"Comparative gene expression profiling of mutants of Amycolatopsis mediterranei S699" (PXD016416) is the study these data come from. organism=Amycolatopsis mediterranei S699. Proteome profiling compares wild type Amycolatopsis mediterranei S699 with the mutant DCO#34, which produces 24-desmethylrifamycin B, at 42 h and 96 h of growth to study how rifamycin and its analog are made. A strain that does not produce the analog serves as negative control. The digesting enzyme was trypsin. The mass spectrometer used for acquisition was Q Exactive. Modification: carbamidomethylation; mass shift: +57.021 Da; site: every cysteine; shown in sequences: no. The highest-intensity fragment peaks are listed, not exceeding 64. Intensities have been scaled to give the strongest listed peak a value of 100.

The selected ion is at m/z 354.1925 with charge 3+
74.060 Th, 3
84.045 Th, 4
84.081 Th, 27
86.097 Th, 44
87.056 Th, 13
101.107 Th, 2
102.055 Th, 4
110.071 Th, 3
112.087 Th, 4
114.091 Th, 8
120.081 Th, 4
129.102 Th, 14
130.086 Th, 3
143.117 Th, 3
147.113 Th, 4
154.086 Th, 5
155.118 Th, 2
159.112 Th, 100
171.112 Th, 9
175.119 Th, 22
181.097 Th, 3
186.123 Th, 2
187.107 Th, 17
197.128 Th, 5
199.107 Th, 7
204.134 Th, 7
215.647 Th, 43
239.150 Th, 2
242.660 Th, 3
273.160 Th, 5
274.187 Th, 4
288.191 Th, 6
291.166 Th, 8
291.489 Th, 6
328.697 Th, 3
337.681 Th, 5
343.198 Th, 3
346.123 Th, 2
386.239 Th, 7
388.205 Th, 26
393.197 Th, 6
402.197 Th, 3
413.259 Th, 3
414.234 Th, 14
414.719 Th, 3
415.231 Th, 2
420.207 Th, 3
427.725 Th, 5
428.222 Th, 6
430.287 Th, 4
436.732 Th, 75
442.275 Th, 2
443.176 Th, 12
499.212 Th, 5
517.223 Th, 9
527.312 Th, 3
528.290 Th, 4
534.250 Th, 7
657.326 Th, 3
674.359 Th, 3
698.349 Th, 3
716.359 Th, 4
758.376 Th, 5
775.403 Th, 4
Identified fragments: {"y_1++": 74.060, "Imm-E-H2O": 84.045, "Imm-K-NH3": 84.081, "Imm-L/I": 86.097, "Imm-N": 87.056, "a_1": 101.107, "Imm-E": 102.055, "y_1-H2O": 129.102, "y_1-NH3": 130.086, "y_1": 147.113, "y_2-H2O": 186.123, "y_2-NH3": 187.107, "b_4-NH3++": 199.107, "y_2": 204.134, "y_3": 291.166, "b_3": 343.198, "a_4": 386.239, "y_4-H2O": 402.197, "b_4": 414.234, "y_4": 420.207, "y_5-NH3": 517.223, "b_5": 527.312, "y_5": 534.250}
Proposed peptide: KVDALNESGK - high, 99%
Elemental formula: C44H77N13O17
Monoisotopic mass: 1059.5560 Da
Mass error: -0.3 ppm
Bond coverage: 7 of 9
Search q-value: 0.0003
Protein: Small ribosomal subunit protein uS19 (rpsS, A0A9R0NRB4)
Stretches of unproven order: K1-D3